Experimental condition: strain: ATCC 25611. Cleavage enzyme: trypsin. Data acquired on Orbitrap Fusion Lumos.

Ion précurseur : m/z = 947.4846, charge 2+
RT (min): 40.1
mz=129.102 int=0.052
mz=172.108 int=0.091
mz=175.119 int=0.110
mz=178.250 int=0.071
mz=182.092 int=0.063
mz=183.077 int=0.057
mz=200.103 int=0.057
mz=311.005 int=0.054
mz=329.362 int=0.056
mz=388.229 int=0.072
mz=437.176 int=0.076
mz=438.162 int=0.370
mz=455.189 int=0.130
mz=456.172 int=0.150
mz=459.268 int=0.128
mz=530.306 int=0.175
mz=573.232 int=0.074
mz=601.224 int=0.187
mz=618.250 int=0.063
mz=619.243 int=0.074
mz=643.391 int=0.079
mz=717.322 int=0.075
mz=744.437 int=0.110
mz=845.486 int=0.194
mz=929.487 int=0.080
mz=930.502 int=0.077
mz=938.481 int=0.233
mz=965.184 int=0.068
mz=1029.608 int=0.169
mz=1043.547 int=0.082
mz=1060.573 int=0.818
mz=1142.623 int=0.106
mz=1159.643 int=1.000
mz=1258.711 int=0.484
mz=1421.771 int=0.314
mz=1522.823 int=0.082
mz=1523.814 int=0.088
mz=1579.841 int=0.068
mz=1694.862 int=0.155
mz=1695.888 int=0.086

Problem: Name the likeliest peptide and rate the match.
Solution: QADGTYVVNTTTLAANVR (0.99)

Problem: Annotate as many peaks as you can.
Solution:
a2: 172.108
y1: 175.119
b2-H2O: 182.092
b2-NH3: 183.077
b2: 200.103
y3: 388.229
b5-H2O: 455.189
b5-NH3: 456.172
y4: 459.268
y5: 530.306
b6-H2O: 618.250
y6: 643.391
b7-H2O: 717.322
y7: 744.437
y8: 845.486
parent-H2O 2+: 938.481
y10-NH3: 1043.547
y10: 1060.573
y11-NH3: 1142.623
y11: 1159.643
y12: 1258.711
y13: 1421.771
y14: 1522.823
y14 M+1: 1523.814
y15: 1579.841
y16: 1694.862

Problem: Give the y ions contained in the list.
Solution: y1, y3, y4, y5, y6, y7, y8, y10, y11, y12, y13, y14, y15 and y16.